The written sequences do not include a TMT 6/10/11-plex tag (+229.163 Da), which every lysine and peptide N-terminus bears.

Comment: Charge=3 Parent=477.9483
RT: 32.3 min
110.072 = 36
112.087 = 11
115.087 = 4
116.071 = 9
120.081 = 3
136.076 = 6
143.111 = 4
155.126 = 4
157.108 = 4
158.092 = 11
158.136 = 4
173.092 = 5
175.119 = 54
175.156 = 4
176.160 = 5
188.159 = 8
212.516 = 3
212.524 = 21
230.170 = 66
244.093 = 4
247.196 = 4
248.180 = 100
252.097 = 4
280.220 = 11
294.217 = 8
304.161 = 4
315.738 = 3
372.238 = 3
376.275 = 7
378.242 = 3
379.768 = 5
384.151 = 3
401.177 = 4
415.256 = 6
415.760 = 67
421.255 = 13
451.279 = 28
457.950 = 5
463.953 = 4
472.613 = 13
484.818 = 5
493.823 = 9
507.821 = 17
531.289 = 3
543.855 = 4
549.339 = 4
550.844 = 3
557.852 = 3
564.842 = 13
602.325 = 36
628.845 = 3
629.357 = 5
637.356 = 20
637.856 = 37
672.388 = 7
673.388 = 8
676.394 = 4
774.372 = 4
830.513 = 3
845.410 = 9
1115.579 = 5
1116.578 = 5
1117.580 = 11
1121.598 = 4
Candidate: KAGDALNER
P(correct): 99%
Elemental formula: C55[13C]8H108N16[15N]2O19; Error: -1.2 ppm; Explained intensity: 45%; Backbone bonds with an ion: 7 of 8; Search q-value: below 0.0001; Protein match: Nebulin (NEB, F6U1P4); Residues: 1458-1466
Fragment assignments: immonium R-NH3 at 112.087; y1-H2O at 157.108; y1-NH3 at 158.092; y1 at 175.119; intact tag at 230.170; internal-AGD at 244.093; b1++ at 294.217; y2 at 304.161; y3-NH3 at 401.177; b4++ at 415.760; b5++ at 451.279; b6++ at 507.821; y4 at 531.289; b7++ at 564.842; y5 at 602.325; b8++ at 629.357; y7 at 774.372; b4 at 830.513; y8 at 845.410

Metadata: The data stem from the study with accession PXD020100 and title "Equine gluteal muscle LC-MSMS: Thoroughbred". Biological source: Equus caballus. Conditions of this sample: strain: Thoroughbred; material: gluteus medius muscle; mixed groups: 5 RER-susceptible and 5 control horses in one TMT11 multiplex. The digestion used trypsin. Source instrument: Q Exactive HF.